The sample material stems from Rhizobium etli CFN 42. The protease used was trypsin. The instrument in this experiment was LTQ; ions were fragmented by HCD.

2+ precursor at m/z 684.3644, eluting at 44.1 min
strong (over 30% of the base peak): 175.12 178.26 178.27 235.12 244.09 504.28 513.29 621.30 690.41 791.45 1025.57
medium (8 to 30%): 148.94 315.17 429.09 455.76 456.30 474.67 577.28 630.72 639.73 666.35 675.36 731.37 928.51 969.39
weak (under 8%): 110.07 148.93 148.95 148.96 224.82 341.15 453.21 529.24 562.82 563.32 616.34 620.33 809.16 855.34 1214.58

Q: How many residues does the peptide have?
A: Length: 13 residues.

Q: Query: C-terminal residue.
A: The residue is arginine (R).

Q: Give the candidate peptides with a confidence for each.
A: GADVPHTPHPLAR, probability 99%

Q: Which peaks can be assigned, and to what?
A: 110.07 is Imm-H; 175.12 is y1; 235.12 is int PH; 244.09 is b3; 455.76 is y8-18^2; 456.30 is y4; 504.28 is y9-18^2; 513.29 is y9^2; 562.82 is y10^2; 563.32 is y10^2 M+1; 577.28 is b6; 620.33 is y11^2; 675.36 is p-18^2; 690.41 is y6; 791.45 is y7; 928.51 is y8; 1025.57 is y9

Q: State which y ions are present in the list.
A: y1, y4, y6, y7, y8, y9, y10 and y11.

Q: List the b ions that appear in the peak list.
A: b3 and b6.